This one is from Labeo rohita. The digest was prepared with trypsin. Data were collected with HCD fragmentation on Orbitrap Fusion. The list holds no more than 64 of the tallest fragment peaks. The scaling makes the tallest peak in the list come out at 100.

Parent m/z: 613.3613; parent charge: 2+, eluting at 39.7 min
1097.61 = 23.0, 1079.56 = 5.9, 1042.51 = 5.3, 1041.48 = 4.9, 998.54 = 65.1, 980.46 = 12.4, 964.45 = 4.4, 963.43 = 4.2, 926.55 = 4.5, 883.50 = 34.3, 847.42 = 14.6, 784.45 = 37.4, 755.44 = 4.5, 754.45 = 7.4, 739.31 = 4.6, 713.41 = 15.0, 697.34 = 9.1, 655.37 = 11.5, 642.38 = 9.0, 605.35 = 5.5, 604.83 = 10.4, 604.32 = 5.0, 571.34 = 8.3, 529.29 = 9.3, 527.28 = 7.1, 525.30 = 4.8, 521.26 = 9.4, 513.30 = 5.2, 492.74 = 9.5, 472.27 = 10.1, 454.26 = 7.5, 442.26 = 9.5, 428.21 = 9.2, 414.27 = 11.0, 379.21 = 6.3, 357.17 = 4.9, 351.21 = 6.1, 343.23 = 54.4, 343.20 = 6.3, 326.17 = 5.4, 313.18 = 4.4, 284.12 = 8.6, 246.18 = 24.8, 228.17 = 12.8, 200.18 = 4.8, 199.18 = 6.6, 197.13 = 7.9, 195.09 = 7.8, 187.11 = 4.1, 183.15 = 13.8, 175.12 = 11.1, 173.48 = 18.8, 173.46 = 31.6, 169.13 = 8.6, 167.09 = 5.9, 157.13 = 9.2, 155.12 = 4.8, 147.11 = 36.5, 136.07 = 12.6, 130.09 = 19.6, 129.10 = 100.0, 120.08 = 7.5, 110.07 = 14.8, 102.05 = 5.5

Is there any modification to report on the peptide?
Nope.

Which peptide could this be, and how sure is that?
KVDVAAAVEPVK, firm, 99%

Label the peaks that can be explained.
129.10	y1-H2O
998.54	y10
343.23	y3
784.45	y8
147.11	y1
246.18	y2
1097.61	y11
130.09	y1-NH3
713.41	y7
228.17	b2
655.37	b7
414.27	a4
472.27	y4
442.26	b4
642.38	y6
169.13	PV-CO internal
571.34	y5
197.13	PV internal
454.26	y4-H2O
754.45	b8
343.20	b3
102.05	immonium E
326.17	b3-NH3
513.30	b5
357.17	DVAA internal
200.18	a2
313.18	y6-NH3^2
Another precursor seems to contribute: ALGHGFNPADVK (2+, m/z 613.32): b4 379.21, y5 529.29, b7 697.34, y8 847.42